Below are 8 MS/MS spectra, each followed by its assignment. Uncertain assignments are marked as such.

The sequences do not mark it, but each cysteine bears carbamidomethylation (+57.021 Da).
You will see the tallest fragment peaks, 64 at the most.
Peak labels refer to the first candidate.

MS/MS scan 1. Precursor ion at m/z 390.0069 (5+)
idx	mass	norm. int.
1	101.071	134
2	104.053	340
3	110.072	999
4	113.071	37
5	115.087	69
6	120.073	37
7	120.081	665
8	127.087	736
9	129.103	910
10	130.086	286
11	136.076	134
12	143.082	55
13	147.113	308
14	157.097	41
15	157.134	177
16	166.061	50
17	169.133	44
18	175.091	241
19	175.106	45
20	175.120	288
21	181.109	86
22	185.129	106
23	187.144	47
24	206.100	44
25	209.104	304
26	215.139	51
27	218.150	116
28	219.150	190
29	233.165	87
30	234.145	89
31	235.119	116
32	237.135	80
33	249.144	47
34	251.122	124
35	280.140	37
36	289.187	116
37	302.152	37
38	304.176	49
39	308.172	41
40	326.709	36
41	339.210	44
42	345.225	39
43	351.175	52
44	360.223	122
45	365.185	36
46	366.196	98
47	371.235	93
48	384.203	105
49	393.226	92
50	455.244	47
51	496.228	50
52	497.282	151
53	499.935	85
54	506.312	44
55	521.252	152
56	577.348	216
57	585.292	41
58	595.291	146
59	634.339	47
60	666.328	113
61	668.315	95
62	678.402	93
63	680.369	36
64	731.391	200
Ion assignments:
* 101.071 = imm Q
* 104.053 = imm M
* 110.072 = imm H
* 120.081 = imm F
* 129.103 = y1-H2O
* 130.086 = y1-NH3
* 147.113 = y1
* 175.091 = a2
* 218.150 = y2
* 249.144 = y5 2+
* 280.140 = internal HAA
* 289.187 = y3
* 308.172 = internal VHA
* 351.175 = internal HAAA
* 360.223 = y4
* 366.196 = y7 2+
* 384.203 = internal FVH
* 497.282 = y5
* 585.292 = internal PHHAAA
* 634.339 = y6
* 680.369 = y13 2+
* 731.391 = y7
Candidates:
* AMFVHALQGMKPHHAAAK via the M+1 peak, probability 0.90
Measured neutral mass: 1944.998 Da (M+1 peak)

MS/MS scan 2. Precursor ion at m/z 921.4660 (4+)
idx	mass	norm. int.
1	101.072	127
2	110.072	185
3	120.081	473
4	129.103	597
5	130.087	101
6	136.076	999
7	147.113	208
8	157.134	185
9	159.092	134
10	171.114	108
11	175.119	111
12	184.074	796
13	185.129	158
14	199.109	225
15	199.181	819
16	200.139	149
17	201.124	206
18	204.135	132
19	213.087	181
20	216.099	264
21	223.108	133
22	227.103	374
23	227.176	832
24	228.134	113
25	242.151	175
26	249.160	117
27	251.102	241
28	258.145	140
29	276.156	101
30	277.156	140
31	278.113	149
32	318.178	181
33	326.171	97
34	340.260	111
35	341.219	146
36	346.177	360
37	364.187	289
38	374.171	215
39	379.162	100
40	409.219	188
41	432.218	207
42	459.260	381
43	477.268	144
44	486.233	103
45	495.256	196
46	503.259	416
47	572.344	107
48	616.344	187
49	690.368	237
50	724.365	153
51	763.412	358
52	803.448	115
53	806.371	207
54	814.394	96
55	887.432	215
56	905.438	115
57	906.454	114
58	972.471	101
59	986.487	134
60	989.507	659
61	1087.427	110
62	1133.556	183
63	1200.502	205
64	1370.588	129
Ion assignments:
* 101.072 = imm Q
* 110.072 = imm H
* 120.081 = imm F
* 129.103 = y1-H2O
* 130.087 = y1-NH3
* 136.076 = imm Y
* 147.113 = y1
* 157.134 = internal AL-CO
* 171.114 = internal VA
* 185.129 = internal AL
* 199.109 = internal TP
* 199.181 = a2
* 201.124 = internal IS
* 204.135 = y2
* 213.087 = internal PD
* 216.099 = internal NT
* 223.108 = internal SY-CO
* 227.103 = internal PE
* 227.176 = b2
* 242.151 = internal LQ
* 249.160 = internal YL-CO
* 251.102 = internal SY
* 277.156 = internal YL
* 278.113 = internal YN
* 318.178 = y3
* 326.171 = internal PDL
* 340.260 = b3
* 346.177 = internal ISY-H2O
* 364.187 = internal ISY
* 374.171 = internal PEF
* 379.162 = internal YNT
* 432.218 = y4
* 486.233 = y5-NH3
* 495.256 = y9 2+
* 503.259 = y5
* 572.344 = b5-H2O
* 616.344 = y6
* 763.412 = y7
* 989.507 = y9
Candidates:
* LLISYLQPDLDSHCDFLVALYNTPEFIANNGK via the M+2 peak, probability 0.80
* LLISYLQPDLDSHCDFLVALYN[Deamidated]TPEFIANNGK via the M+1 peak, probability 0.05
Measured neutral mass: 3681.835 Da (M+2 peak)

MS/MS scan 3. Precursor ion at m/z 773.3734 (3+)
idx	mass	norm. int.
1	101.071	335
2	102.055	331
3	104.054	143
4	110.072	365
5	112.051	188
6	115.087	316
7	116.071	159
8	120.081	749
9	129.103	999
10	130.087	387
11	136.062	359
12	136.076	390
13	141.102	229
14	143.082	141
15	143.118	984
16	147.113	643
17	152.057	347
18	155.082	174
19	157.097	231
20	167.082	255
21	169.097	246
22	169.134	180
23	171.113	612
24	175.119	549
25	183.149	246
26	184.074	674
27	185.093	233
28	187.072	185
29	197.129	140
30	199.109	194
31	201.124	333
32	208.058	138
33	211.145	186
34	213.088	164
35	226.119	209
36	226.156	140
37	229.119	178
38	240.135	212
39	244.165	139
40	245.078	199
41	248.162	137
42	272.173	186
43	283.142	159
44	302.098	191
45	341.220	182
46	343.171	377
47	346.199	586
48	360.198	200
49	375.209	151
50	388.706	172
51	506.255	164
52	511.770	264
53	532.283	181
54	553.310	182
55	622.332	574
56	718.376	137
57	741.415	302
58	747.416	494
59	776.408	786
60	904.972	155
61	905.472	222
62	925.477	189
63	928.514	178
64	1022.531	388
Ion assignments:
* 101.071 = imm Q
* 110.072 = imm H
* 115.087 = a2
* 143.082 = b2
* 175.119 = y1
* 532.283 = y5
* 776.408 = y14 2+
* 904.972 = y17 2+
* 905.472 = y17 2+ isotope
Candidates:
* AAQS[Phospho]AGTVLSNSPIRHDSVNGR via the M+1 peak, probability 0.70
Measured neutral mass: 2317.098 Da (M+1 peak)

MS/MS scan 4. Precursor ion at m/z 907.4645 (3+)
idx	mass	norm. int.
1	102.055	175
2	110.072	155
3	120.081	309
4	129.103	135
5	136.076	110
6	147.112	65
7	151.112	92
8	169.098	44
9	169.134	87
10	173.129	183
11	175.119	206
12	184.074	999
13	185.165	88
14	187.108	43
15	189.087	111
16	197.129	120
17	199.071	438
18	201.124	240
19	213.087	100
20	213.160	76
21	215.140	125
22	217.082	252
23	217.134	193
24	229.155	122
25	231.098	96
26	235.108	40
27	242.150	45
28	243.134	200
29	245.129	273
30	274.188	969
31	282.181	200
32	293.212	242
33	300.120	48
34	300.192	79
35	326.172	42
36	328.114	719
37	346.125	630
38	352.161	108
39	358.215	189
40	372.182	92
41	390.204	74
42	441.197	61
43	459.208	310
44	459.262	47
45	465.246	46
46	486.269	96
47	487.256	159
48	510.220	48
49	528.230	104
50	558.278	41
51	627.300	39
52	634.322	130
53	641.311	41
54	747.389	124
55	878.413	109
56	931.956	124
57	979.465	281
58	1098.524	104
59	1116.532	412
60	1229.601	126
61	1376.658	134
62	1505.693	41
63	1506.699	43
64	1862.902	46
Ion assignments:
* 102.055 = imm E
* 110.072 = imm H
* 120.081 = imm F
* 169.098 = internal VS-H2O
* 169.134 = internal VP-CO
* 173.129 = internal SL-CO
* 175.119 = y1
* 185.165 = internal LV-CO
* 187.108 = internal VS
* 189.087 = a2
* 197.129 = internal VP
* 199.071 = b2-H2O
* 201.124 = internal SL
* 213.087 = internal PD
* 213.160 = internal LV
* 215.140 = internal EL-CO
* 217.082 = b2
* 217.134 = internal PF-CO
* 231.098 = internal TE
* 243.134 = internal EL
* 245.129 = internal PF
* 274.188 = y2
* 282.181 = internal LVS-H2O
* 300.192 = internal LVS
* 328.114 = b3-H2O
* 346.125 = b3
* 358.215 = internal PFL
* 372.182 = y3-NH3
* 390.204 = internal FLE
* 441.197 = b4-H2O
* 459.208 = b4
* 486.269 = y4
* 487.256 = internal PFLE
* 558.278 = b5
* 627.300 = b6-H2O
* 634.322 = internal PFLEF
* 747.389 = y6
* 878.413 = y7
* 931.956 = y15 2+
* 979.465 = y8
* 1098.524 = y9-H2O
* 1116.532 = y9
* 1229.601 = y10
* 1376.658 = y11
* 1505.693 = y12
* 1506.699 = y12 isotope
* 1862.902 = y15
Candidates:
* DTELVSLVPFLEFIHTMNFPDVR via the M+1 peak, probability 0.99
Measured neutral mass: 2719.372 Da (M+1 peak)

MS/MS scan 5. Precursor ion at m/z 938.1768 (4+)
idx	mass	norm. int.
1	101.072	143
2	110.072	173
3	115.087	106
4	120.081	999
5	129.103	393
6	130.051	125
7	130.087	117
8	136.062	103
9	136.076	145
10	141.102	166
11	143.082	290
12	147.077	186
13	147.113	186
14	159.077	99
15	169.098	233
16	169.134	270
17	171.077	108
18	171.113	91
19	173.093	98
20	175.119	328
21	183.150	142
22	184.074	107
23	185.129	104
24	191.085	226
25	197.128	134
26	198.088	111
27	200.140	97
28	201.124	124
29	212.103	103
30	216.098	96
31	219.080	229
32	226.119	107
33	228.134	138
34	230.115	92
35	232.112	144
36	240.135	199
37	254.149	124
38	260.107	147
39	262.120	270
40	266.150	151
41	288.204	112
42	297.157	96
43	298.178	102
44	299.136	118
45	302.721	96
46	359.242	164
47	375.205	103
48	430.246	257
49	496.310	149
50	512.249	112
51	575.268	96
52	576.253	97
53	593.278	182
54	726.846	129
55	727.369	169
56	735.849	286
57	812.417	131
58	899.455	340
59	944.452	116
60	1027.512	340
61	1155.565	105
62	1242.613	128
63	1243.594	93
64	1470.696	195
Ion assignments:
* 101.072 = imm Q
* 110.072 = imm H
* 120.081 = imm F
* 175.119 = y1
* 198.088 = internal GAS-H2O
* 212.103 = internal TGA-H2O
* 216.098 = internal GAS
* 230.115 = internal TGA
* 288.204 = y2
* 298.178 = internal PVT
* 359.242 = y3
* 375.205 = internal FNL
* 726.846 = y14-H2O 2+
* 735.849 = y14 2+
* 812.417 = y7
* 899.455 = y8
* 944.452 = y19 2+
* 1027.512 = y10
* 1155.565 = y11
* 1242.613 = y12
* 1470.696 = y14
Candidates:
* S[Phospho]M[Oxidation]FNLLCVSETAQSPVTGASTPMSQGASANMHALR via the M+2 peak, probability 0.40
* SM[Oxidation]FNLLCVSETAQS[Phospho]PVTGASTPMSQGASANMHALR via the M+2 peak, probability 0.25
* SM[Oxidation]FNLLCVS[Phospho]ETAQSPVTGASTPMSQGASANMHALR via the M+2 peak, probability 0.05
* S[Phospho]MFNLLCVSETAQSP[Oxidation]VTGASTPMSQGASANMHALR via the M+2 peak, probability 0.05
Measured neutral mass: 3748.678 Da (M+2 peak)

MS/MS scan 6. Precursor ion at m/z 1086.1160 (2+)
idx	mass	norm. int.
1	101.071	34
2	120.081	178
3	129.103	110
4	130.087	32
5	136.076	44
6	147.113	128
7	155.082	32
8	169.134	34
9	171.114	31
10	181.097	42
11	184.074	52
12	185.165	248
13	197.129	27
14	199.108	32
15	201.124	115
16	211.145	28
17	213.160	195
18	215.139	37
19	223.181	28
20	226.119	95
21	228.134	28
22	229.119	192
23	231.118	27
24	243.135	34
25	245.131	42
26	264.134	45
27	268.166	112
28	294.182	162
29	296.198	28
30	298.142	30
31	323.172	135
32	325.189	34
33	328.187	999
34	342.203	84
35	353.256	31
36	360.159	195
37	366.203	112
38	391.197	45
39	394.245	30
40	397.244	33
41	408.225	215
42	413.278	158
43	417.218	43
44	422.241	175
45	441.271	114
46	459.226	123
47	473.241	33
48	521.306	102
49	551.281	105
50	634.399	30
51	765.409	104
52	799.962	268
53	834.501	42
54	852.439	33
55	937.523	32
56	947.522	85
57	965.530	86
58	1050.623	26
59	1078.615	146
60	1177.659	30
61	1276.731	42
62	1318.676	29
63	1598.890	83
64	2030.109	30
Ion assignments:
* 101.071 = imm Q
* 120.081 = imm F
* 129.103 = y1-H2O
* 130.087 = y1-NH3
* 147.113 = y1
* 185.165 = a2
* 197.129 = internal TL-H2O
* 201.124 = internal LS
* 213.160 = b2
* 215.139 = internal TL
* 226.119 = internal PQ
* 228.134 = internal QV
* 229.119 = internal ID
* 245.131 = internal LM
* 294.182 = y2
* 323.172 = internal PPQ
* 325.189 = internal PQV
* 328.187 = b3
* 342.203 = internal IDL
* 360.159 = internal DLM
* 391.197 = y3-NH3
* 408.225 = y3
* 413.278 = a4
* 422.241 = internal PPQV
* 441.271 = b4
* 473.241 = internal IDLM
* 521.306 = y4
* 551.281 = internal PPQVE
* 634.399 = y5
* 799.962 = y14 2+
* 834.501 = y7
Candidates:
* VIDLMPPQVETLSLLINFK via the M+1 peak, probability 0.99
Measured neutral mass: 2170.217 Da (M+1 peak)

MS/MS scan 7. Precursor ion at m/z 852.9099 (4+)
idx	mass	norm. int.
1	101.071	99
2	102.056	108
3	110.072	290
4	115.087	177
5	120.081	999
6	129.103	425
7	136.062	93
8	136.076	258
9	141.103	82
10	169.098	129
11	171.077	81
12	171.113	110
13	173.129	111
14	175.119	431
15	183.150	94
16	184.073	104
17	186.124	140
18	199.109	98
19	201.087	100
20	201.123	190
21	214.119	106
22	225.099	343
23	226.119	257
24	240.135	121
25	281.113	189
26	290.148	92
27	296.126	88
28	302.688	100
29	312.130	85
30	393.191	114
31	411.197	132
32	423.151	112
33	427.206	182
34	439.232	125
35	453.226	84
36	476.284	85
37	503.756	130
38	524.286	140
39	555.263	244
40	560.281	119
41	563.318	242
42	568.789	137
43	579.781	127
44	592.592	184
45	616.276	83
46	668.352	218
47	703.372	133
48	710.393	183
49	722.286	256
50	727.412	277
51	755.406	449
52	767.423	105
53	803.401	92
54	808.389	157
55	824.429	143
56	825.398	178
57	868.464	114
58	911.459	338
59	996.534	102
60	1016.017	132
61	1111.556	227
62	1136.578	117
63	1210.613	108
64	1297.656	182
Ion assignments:
* 101.071 = imm Q
* 110.072 = imm H
* 136.076 = imm Y
* 175.119 = y1
* 225.099 = b2
* 290.148 = y2
* 312.130 = b3
* 393.191 = b4-H2O
* 411.197 = b4
* 423.151 = internal SGYD
* 427.206 = y3
* 453.226 = b10-H3PO4 2+
* 503.756 = b11-H3PO4 2+
* 524.286 = b5
* 555.263 = y4
* 668.352 = y5
* 767.423 = y6
* 808.389 = b9-H3PO4
* 868.464 = y7
* 996.534 = y8
* 1111.556 = y9
* 1210.613 = y10
* 1297.656 = y11
Candidates:
* SHSVISAGS[Phospho]PTSTVLASGYDLSVDQTVIQHDR via the M+1 peak, probability 0.75
* SHSVIS[Phospho]AGSPTSTVLASGYDLSVDQTVIQHDR via the M+1 peak, probability 0.15
Measured neutral mass: 3407.610 Da (M+1 peak)

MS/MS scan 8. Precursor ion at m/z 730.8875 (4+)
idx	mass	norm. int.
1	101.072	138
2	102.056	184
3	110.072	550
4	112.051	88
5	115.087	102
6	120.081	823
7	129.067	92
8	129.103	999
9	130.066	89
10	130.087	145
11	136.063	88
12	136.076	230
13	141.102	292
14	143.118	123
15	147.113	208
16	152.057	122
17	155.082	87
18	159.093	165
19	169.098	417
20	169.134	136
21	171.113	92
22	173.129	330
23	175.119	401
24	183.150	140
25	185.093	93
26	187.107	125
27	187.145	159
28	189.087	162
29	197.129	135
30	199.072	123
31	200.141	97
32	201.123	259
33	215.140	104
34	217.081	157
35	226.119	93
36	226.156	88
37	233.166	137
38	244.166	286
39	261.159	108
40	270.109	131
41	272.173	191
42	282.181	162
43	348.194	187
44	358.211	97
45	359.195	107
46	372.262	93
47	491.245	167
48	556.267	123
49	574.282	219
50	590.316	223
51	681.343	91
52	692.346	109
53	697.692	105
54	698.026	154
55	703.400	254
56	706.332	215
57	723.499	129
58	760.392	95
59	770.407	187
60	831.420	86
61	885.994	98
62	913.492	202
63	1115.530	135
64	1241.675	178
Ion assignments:
* 102.056 = imm E
* 110.072 = imm H
* 129.103 = y1-H2O
* 130.087 = y1-NH3
* 147.113 = y1
* 189.087 = a2
* 199.072 = b2-H2O
* 217.081 = b2
* 226.156 = y2-H2O
* 244.166 = y2
* 270.109 = b3-H2O
* 282.181 = internal PAL
* 358.211 = internal ASKA
* 372.262 = y3
* 556.267 = b6-H2O
* 574.282 = b6
* 760.392 = y7
* 770.407 = b8
* 831.420 = y8
* 885.994 = y17-H3PO4 2+
* 1241.675 = y12
Candidates:
* DTASKAPVPALLS[Phospho]PLHPSLLAGESDKPK via the M+1 peak, probability 0.90
Measured neutral mass: 2919.521 Da (M+1 peak)

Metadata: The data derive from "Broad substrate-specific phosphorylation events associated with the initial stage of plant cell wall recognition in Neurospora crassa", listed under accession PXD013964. Sample from Neurospora crassa. enzyme=trypsin. These spectra were measured on Q Exactive.